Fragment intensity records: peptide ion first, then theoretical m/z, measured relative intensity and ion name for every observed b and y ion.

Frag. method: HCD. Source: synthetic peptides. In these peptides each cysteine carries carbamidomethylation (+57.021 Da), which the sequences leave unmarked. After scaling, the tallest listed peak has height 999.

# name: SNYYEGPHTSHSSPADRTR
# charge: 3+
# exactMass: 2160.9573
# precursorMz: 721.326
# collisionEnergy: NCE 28
M/Z;RA;Ion
202.082;458;b2
216.638;80;y3^2
358.196;33;y6^2
365.146;358;b3
401.712;22;y7^2
432.268;35;y3
445.228;38;y8^2
513.757;33;y9^2
528.209;60;b4
557.273;55;y10^2
607.797;73;y11^2
657.251;41;b5
676.327;35;y12^2
714.273;10;b6
724.853;355;y13^2
753.364;999;y14^2
817.885;764;y15^2
899.417;903;y16^2
948.385;10;b8
980.948;527;y17^2
1037.970;8;y18^2

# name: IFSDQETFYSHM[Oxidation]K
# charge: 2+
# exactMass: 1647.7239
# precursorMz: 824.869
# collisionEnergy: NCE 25
M/Z;RA;Ion
261.160;488;b2
294.148;240;y2
348.192;55;b3
431.207;121;y3
463.219;84;b4
518.239;363;y4
593.763;66;y9^2
651.277;89;y10^2
681.302;236;y5
694.793;999;y11^2
768.327;738;y12^2
828.371;197;y6
929.419;366;y7
1058.461;288;y8
1186.520;184;y9
1301.547;199;y10
1388.579;748;y11

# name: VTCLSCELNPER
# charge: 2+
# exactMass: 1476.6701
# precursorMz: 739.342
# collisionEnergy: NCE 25
M/Z;RA;Ion
175.119;76;y1
201.123;148;b2
304.162;21;y2
361.154;274;b3
401.214;747;y3
474.238;130;b4
515.257;401;y4
559.269;12;y9^2
561.270;61;b5
628.341;175;y5
639.284;459;y10^2
689.808;187;y11^2
757.384;151;y6
850.343;67;b7
917.415;396;y7
963.427;106;b8
1004.447;999;y8
1077.470;126;b9
1117.531;343;y9
1277.561;249;y10
1378.609;23;y11

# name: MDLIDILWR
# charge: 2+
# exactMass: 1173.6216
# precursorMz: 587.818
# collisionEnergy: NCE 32
M/Z;RA;Ion
175.119;171;y1
247.075;999;b2
294.187;1;y4^2
360.159;487;b3
361.198;147;y2
408.242;4;y6^2
464.784;1;y7^2
473.243;14;b4
474.282;165;y3
587.366;306;y4
588.270;21;b5
701.354;5;b6
702.393;615;y5
815.477;291;y6
928.561;165;y7
1043.588;163;y8

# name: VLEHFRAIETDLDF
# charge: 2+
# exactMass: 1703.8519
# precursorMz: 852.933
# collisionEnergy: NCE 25
M/Z;RA;Ion
166.086;41;y1
281.113;108;y2
342.202;13;b3
394.197;26;y3
427.238;7;b7^2
479.261;52;b4
483.780;23;b8^2
509.224;16;y4
548.301;64;b9^2
598.825;79;b10^2
610.272;36;y5
626.330;27;b5
656.338;747;b11^2
682.336;79;y11^2
712.880;310;b12^2
739.314;42;y6
746.857;55;y12^2
770.394;999;b13^2
782.431;31;b6
803.399;32;y13^2
966.552;130;b8
1079.537;31;y9
1095.595;99;b9
1196.642;31;b10
1226.605;47;y10
1311.669;83;b11
1363.664;28;y11
1424.753;44;b12
1492.707;26;y12
1539.780;21;b13

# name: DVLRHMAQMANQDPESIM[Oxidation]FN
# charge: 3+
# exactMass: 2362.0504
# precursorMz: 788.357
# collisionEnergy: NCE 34
M/Z;RA;Ion
133.061;610;y1
215.103;52;b2
280.129;475;y2
328.187;119;b3
376.697;49;b6^2
412.216;63;b7^2
427.165;197;y3
476.245;496;b8^2
484.288;106;b4
541.765;175;b9^2
577.284;192;b10^2
621.347;127;b5
634.305;151;b11^2
698.335;176;b12^2
752.387;186;b6
755.848;999;b13^2
804.375;56;b14^2
823.424;194;b7
853.376;58;y7
868.896;187;b15^2
912.412;144;b16^2
951.483;195;b8
1082.523;94;b9
1153.561;106;b10
1267.603;47;b11
1395.662;41;b12
1510.689;76;b13

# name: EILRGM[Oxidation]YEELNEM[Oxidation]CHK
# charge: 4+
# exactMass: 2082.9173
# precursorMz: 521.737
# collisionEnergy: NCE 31
M/Z;RA;Ion
147.113;656;y1
243.134;213;b2
284.172;208;y2
296.123;162;y4^2
360.644;138;y5^2
417.665;634;y6^2
444.202;398;y3
538.729;791;y8^2
576.909;819;y13^3
591.238;495;y4
603.250;579;y9^2
614.604;739;y14^3
652.299;227;y15^3
684.782;597;y10^2
716.376;249;b6
720.280;652;y5
834.323;999;y6
947.407;451;y7
1008.482;192;b8
1076.450;260;y8

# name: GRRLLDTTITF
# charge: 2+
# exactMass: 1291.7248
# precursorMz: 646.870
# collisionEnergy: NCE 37
M/Z;RA;Ion
166.086;384;y1
267.134;315;y2
298.703;58;b5^2
356.217;999;b6^2
370.231;37;b3
406.741;74;b7^2
457.264;360;b8^2
513.806;188;b9^2
564.330;102;b10^2
711.426;84;b6

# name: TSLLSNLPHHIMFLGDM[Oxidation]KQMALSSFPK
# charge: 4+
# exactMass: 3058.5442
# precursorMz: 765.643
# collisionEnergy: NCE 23
M/Z;RA;Ion
147.113;72;y1
189.087;295;b2
244.166;153;y2
302.171;370;b3
415.255;131;b4
502.287;36;b5
550.796;49;b10^2
607.338;65;b11^2
616.330;26;b6
642.328;287;y11^2
672.858;59;b12^2
684.685;37;b18^3
699.682;45;y18^3
728.352;183;y13^2
729.414;72;b7
745.369;136;y19^3
746.392;119;b13^2
777.720;424;y20^3
784.894;63;y14^2
815.414;122;y21^3
832.425;48;b22^3
853.429;194;y22^3
858.428;105;y15^2
861.436;93;b23^3
882.439;999;y23^3
888.959;81;b16^2
920.134;678;y24^3
923.949;120;y16^2
957.829;353;y25^3
986.839;59;y26^3
1049.020;63;y18^2
1166.076;57;y20^2

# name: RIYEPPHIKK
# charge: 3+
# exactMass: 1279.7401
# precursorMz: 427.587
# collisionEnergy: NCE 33
M/Z;RA;Ion
147.113;141;y1
217.132;5;b3^2
263.179;18;y4^2
270.192;131;b2
275.208;106;y2
281.653;28;b4^2
311.705;51;y5^2
330.179;56;b5^2
360.232;95;y6^2
378.706;14;b6^2
388.292;103;y3
433.256;497;b3
447.235;155;b7^2
503.777;15;b8^2
506.285;3;y8^2
525.351;139;y4
562.298;999;b4
567.825;23;b9^2
622.404;190;y5
659.351;133;b5
719.456;72;y6
756.404;11;b6
893.463;36;b7
1006.547;4;b8

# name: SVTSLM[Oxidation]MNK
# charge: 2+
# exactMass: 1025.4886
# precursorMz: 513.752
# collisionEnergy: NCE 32
M/Z;RA;Ion
147.113;108;y1
187.108;616;b2
261.156;135;y2
288.155;71;b3
326.661;31;y5^2
370.177;18;y6^2
392.196;148;y3
420.701;49;y7^2
539.232;186;y4
652.316;203;y5
739.348;313;y6
840.395;999;y7

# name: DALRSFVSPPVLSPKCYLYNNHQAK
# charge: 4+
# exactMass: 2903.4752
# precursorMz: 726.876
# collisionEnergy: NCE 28
M/Z;RA;Ion
147.113;93;y1
187.071;33;b2
218.150;39;y2
300.155;27;b3
345.682;32;b6^2
346.208;38;y3
356.180;19;y6^2
395.216;29;b7^2
437.712;36;y7^2
438.732;109;b8^2
483.267;54;y4
487.259;138;b9^2
512.586;39;y12^3
535.785;78;b10^2
541.596;22;y13^3
543.289;13;b5
579.291;22;y14^3
585.319;16;b11^2
597.310;44;y5
641.861;22;b12^2
644.665;109;y16^3
677.016;999;y17^3
677.696;405;b18^3
690.357;167;b6
706.026;91;y18^3
711.353;137;y6
719.848;17;y11^2
768.375;154;y12^2
789.425;233;b7
811.891;148;y13^2
868.433;217;y14^2
869.116;15;y22^3
874.417;137;y7
876.457;679;b8
877.967;62;b16^2
896.451;33;b23^3
917.967;121;y15^2
959.498;65;b17^2
966.493;600;y16^2
987.501;31;y8
1015.020;162;y17^2
1016.040;106;b18^2
1058.536;66;y18^2
1169.631;33;b11

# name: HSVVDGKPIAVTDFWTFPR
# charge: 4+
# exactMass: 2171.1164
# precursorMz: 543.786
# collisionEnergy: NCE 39
M/Z;RA;Ion
136.589;5;y2^2
175.119;214;y1
210.124;11;y3^2
225.098;350;b2
260.648;12;y4^2
272.172;335;y2
298.145;15;b6^2
324.167;156;b3
353.687;27;y5^2
362.193;6;b7^2
410.719;34;b8^2
419.240;347;y3
423.235;130;b4
427.221;5;y6^2
467.261;51;b9^2
502.780;164;b10^2
520.288;999;y4
538.262;107;b5
552.314;60;b11^2
595.283;44;b6
602.838;15;b12^2
660.351;100;b13^2
706.367;327;y5
723.378;79;b7
725.380;16;y12^2
733.886;10;b14^2
853.436;51;y6
875.452;6;y15^2
933.515;14;b9
968.462;29;y7
1004.552;11;b10
1069.510;11;y8
1103.621;6;b11
1319.695;5;b13